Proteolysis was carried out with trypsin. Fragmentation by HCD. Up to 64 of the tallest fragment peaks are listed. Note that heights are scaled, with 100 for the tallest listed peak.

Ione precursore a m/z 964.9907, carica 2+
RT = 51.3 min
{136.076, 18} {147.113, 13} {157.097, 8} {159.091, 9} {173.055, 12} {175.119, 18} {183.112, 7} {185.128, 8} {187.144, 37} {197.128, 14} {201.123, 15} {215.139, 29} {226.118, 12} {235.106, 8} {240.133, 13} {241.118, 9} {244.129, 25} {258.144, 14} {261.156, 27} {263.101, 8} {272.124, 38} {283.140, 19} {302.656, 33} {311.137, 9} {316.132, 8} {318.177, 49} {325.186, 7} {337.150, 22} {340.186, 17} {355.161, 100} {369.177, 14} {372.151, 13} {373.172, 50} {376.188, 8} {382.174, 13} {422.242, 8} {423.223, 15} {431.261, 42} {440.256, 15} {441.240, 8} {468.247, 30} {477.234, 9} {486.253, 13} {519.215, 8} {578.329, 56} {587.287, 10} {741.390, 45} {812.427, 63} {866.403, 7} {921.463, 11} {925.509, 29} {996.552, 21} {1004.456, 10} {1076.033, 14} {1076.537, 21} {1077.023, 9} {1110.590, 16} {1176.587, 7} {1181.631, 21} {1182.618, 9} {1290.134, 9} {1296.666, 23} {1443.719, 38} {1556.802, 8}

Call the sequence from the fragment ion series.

Since the precursor at m/z 964.9907 has charge 2+, its neutral mass is 1927.967 Da.

y series | from C-terminus | start H2O + H+ (19.018):
y1 147.113: +128.095 = K
y2 261.156: +114.043 = N
y3 318.177: +57.021 = G
y4 431.261: +113.084 = L/I
y5 578.329: +147.068 = F
y6 741.390: +163.061 = Y
y7 812.427: +71.037 = A
y8 925.509: +113.082 = L/I
y9 996.552: +71.043 = A
y10 1110.590: +114.038 = N
y11 1181.631: +71.041 = A
y12 1296.666: +115.035 = D
y13 1443.719: +147.053 = F
y14 1556.802: +113.083 = L/I
Delta mass, final y ion to intact peptide (MH+): 372.17 = possibly W + W

The b ladder begins at 1.007 (a proton) and is read from the N-terminus:
b2 173.055: +172.048 = a gap (could be D + G, in either order)
b3 272.124: +99.069 = V
b4 373.172: +101.048 = T
b5 486.253: +113.081 = L/I
b? 1004.456: +518.203 = a gap, not read here

That gives [172.048 Da]VTLFDANALAYFLGNK; these steps do not settle the rest. Each L may be isoleucine.

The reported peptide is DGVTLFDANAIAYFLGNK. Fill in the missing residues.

The gap of 172.048 is DG, calculated 172.048.
The whole peptide comes to 1927.968 Da, against 1927.967 measured.

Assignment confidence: 99%
Peak assignments: 147.113 y1, 261.156 y2, 318.177 y3, 431.261 y4, 578.329 y5, 741.390 y6, 812.427 y7, 925.509 y8, 996.552 y9, 1110.590 y10, 1181.631 y11, 1296.666 y12, 1443.719 y13, 1556.802 y14, 173.055 b2, 272.124 b3, 373.172 b4, 486.253 b5, 1004.456 b10, 355.161 b4-H2O, 468.247 b5-H2O, 244.129 a3, 157.097 GV internal, 183.112 VT-H2O internal, 185.128 AI internal, 187.144 TL-CO internal, 197.128 TL-H2O internal, 201.123 VT internal, 215.139 TL internal, 235.106 AY internal, 240.133 GVT-H2O internal, 258.144 GVT internal, 263.101 FD internal, 311.137 YF internal, 372.151 DANA internal, 376.188 LFD internal, 382.174 AYF internal, 477.234 TLFD internal, 136.076 Y immonium